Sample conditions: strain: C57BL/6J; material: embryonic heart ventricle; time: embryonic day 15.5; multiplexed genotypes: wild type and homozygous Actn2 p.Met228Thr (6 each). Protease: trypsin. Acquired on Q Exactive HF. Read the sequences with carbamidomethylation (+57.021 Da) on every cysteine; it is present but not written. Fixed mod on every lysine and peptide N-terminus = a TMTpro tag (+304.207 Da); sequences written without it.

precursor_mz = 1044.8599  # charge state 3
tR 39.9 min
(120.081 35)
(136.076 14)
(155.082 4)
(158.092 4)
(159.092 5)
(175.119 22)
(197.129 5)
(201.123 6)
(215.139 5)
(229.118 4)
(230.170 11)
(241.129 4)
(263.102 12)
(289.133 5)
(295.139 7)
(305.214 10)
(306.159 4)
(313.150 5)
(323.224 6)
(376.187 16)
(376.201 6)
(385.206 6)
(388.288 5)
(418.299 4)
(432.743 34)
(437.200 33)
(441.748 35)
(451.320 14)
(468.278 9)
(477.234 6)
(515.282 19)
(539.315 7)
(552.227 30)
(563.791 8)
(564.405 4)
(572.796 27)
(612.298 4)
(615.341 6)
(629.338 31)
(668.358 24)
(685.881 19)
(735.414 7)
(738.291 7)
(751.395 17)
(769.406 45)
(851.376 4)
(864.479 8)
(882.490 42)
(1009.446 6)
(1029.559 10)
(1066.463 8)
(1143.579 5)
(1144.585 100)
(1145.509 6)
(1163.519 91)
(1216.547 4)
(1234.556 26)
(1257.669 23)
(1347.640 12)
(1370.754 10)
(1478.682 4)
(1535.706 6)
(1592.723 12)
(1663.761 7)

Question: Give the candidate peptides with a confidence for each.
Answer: YAETLFDILVAGGMLAPGGTLADDMMR
Certainty: 99%

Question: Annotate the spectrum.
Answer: 175.119: y_1+, 306.159: y_2+, 437.200: y_3+, 552.227: y_4+, 738.291: y_6+, 851.376: y_7+, 1009.446: y_9+, 1066.463: y_10+, 1163.519: y_11+, 1234.556: y_12+, 1347.640: y_13+, 1478.682: y_14+, 1535.706: y_15+, 1592.723: y_16+, 1663.761: y_17+, 468.278: b_1+, 539.315: b_2+, 668.358: b_3+, 769.406: b_4+, 882.490: b_5+, 1029.559: b_6+, 1144.585: b_7+, 1257.669: b_8+, 1370.754: b_9+, 158.092: y_1-NH3+, 289.133: y_2-NH3+, 1145.509: y_11-H2O+, 1216.547: y_12-H2O+, 751.395: b_4-H2O+, 864.479: b_5-H2O+, 155.082: internal PG, 197.129: internal TL-H2O, 201.123: internal DI-CO, 215.139: internal TL, 229.118: internal DI, 263.102: internal FD, 313.150: internal PGGT, 376.187: internal LFD, 477.234: internal TLFD, 120.081: F immonium, 136.076: Y immonium, 305.214: whole tag

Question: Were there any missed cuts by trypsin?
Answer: None were missed.